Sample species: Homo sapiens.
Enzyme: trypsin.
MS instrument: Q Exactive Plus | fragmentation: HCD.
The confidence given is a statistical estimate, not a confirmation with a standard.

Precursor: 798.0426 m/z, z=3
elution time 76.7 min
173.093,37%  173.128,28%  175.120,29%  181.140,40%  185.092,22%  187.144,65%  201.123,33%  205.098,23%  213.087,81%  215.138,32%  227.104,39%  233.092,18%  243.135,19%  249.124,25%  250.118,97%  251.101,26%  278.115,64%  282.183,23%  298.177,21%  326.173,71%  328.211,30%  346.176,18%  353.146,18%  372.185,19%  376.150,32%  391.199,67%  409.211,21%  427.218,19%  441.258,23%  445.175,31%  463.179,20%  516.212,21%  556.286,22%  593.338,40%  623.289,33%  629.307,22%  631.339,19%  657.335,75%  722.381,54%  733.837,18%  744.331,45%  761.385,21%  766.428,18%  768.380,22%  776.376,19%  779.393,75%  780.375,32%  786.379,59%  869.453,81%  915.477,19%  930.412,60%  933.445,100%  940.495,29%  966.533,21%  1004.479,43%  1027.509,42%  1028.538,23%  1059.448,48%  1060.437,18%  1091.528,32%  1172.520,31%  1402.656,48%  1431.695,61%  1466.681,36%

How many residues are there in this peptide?
Number of residues: 20.

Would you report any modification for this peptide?
Yes, it has oxidation on M19 and a heavy SILAC label on R20.

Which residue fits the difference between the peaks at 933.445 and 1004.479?
Taking the difference yields 71.034, in agreement with alanine (A), residue mass 71.037.

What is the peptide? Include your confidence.
NYLSYLTAPDYSAFETDIM[Oxidation]R[Label:13C(6)]
ID confidence: 0.99

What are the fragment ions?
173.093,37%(n/a)  173.128,28%(n/a)  175.120,29%(n/a)  181.140,40%(y1)  185.092,22%(n/a)  187.144,65%(n/a)  201.123,33%(n/a)  205.098,23%(n/a)  213.087,81%(n/a)  215.138,32%(n/a)  227.104,39%(n/a)  233.092,18%(n/a)  243.135,19%(n/a)  249.124,25%(n/a)  250.118,97%(a2)  251.101,26%(n/a)  278.115,64%(b2)  282.183,23%(n/a)  298.177,21%(n/a)  326.173,71%(n/a)  328.211,30%(n/a)  346.176,18%(n/a)  353.146,18%(n/a)  372.185,19%(n/a)  376.150,32%(int(PDY))  391.199,67%(b3)  409.211,21%(n/a)  427.218,19%(n/a)  441.258,23%(y3)  445.175,31%(n/a)  463.179,20%(n/a)  516.212,21%(n/a)  556.286,22%(y4)  593.338,40%(y5-CH4SO)  623.289,33%(b5-H2O)  629.307,22%(n/a)  631.339,19%(n/a)  657.335,75%(y5)  722.381,54%(y6-CH4SO)  733.837,18%(y12²⁺)  744.331,45%(n/a)  761.385,21%(n/a)  766.428,18%(n/a)  768.380,22%(y6-H2O)  776.376,19%(n/a)  779.393,75%(n/a)  780.375,32%(n/a)  786.379,59%(y6)  869.453,81%(y7-CH4SO)  915.477,19%(n/a)  930.412,60%(n/a)  933.445,100%(y7)  940.495,29%(n/a)  966.533,21%(n/a)  1004.479,43%(y8)  1027.509,42%(n/a)  1028.538,23%(n/a)  1059.448,48%(n/a)  1060.437,18%(n/a)  1091.528,32%(y9)  1172.520,31%(n/a)  1402.656,48%(y12-CH4SO)  1431.695,61%(n/a)  1466.681,36%(y12)

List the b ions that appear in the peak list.
b2 and b3.

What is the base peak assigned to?
The ion at m/z 933.445 is y7, corresponding to the last 7 residues (FETDIMR), charge 1+.

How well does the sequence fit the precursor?
Calculated m/z: 798.0418; error: +1.0 ppm.

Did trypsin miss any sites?
Count: 0.